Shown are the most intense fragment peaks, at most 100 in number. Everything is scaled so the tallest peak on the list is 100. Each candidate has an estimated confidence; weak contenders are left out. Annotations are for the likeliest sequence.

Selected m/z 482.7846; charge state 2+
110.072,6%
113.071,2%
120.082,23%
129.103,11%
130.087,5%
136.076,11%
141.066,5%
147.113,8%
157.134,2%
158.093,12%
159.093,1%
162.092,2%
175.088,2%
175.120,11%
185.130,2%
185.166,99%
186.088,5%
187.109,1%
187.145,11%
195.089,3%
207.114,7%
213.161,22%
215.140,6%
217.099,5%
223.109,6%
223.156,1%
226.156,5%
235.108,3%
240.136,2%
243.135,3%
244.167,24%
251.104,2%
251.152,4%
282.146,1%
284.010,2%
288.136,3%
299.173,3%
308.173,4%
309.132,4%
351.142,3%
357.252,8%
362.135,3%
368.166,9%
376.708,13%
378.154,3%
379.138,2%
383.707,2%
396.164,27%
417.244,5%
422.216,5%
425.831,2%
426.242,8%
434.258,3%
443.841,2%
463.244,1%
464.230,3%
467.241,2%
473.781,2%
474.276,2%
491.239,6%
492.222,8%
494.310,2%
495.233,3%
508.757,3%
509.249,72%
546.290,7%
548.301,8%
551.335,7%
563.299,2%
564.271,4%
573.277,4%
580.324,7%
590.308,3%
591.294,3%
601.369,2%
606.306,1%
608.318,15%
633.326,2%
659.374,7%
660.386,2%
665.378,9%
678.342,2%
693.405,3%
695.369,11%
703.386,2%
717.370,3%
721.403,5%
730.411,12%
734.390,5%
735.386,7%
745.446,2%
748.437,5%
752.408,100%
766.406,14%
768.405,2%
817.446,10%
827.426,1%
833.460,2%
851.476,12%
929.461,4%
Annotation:
147.113 y1
244.167 y2
357.252 y3
494.310 y4
551.335 y5
665.378 y6
752.408 y7
376.708 y7^2+
851.476 y8
426.242 y8^2+
213.161 b2
608.318 b6
721.403 b7
129.103 y1-H2O
130.087 y1-NH3
226.156 y2-H2O
735.386 y7-NH3
833.460 y8-H2O
590.308 b6-H2O
591.294 b6-NH3
703.386 b7-H2O
185.166 a2
580.324 a6
693.405 a7
473.781 precursor-H2O^2+
474.276 precursor-NH3^2+
187.109 internal VS
195.089 internal GH
223.156 internal HL-CO
251.152 internal HL
308.173 internal GHL
309.132 internal NGH
396.164 internal SNGH
422.216 internal NGHL
110.072 Imm-H
Candidate: LVSNGHLPK (very high, 99%)
Modified residues: none
Formula: C43H73N13O12
Calculated mass: 963.5502 Da
Precursor error: +4.6 ppm
Intensity explained: 54%
From protein: Leucine-rich repeats and immunoglobulin-like domains protein 1 (LRIG1, Q96JA1)
Protein's organism: Homo sapiens
Neutral mass: 963.555 Da
Residues whose order the peaks leave open: none

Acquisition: Biological source: Homo sapiens. For these spectra the fragmentation method was HCD.